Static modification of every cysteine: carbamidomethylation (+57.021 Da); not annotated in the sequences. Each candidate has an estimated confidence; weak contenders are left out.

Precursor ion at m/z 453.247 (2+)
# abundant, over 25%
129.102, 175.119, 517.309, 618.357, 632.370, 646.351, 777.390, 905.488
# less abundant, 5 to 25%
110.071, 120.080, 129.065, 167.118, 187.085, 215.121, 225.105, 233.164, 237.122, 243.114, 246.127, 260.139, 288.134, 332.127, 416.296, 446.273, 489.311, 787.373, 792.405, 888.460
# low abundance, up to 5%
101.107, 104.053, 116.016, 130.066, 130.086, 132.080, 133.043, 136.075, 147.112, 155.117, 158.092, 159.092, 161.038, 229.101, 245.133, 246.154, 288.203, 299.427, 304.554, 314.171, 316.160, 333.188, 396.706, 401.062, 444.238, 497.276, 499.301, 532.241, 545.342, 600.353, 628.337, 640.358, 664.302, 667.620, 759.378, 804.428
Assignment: KMEALSAR (99%)
Chemical formula: C37H68N12O12S
Theoretical neutral mass: 904.4800 Da
Explained intensity: 50%
Bond coverage: 7 of 7
Precursor neutral mass: 904.479 Da
Fragment assignments:
ion	m/z
y7	777.39
y6	646.35
p	905.49
y5	517.31
y1	175.12
b2	260.14
y4	446.27
b2-NH3	243.11
int MEA	332.13
y3	333.19
y3-NH3	316.16
y7-H2O	759.38
p-H2O++	444.24
a1	101.11
y1-NH3	158.09
y6-H2O	628.34
y5-H2O	499.30
int EAL	314.17
y2	246.15
M immonium	104.05

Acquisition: Proteins were cut into peptides with trypsin. Measured on Orbitrap Fusion Lumos.